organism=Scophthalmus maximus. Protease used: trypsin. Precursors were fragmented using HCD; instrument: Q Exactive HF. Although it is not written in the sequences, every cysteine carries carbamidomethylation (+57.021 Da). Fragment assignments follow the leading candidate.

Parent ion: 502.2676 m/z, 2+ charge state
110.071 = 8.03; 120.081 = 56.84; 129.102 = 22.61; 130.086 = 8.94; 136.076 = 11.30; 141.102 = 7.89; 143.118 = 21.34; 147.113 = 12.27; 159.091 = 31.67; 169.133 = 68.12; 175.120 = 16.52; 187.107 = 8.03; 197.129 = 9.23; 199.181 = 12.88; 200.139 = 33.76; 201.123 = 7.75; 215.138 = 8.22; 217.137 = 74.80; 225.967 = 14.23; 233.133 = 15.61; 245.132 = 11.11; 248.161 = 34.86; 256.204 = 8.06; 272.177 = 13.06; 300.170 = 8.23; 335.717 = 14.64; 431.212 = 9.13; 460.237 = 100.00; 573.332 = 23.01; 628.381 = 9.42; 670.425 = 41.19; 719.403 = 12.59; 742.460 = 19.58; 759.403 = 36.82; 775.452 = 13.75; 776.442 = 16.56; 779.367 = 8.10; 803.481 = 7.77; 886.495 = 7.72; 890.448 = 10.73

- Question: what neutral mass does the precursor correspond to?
  1002.521 Da, from (m/z − 1.00728) × 2.

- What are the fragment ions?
  129.102 y1-H2O, 130.086 y1-NH3, 147.113 y1, 159.091 W immonium, 217.137 a2, 245.132 b2, 248.161 y2, 272.177 int WI-CO, 300.170 int WI, 431.212 b3, 460.237 y4, 759.403 y6, 890.448 y7

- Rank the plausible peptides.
  IMWIPDTK, confident

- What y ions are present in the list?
  y1, y2, y4, y6 and y7.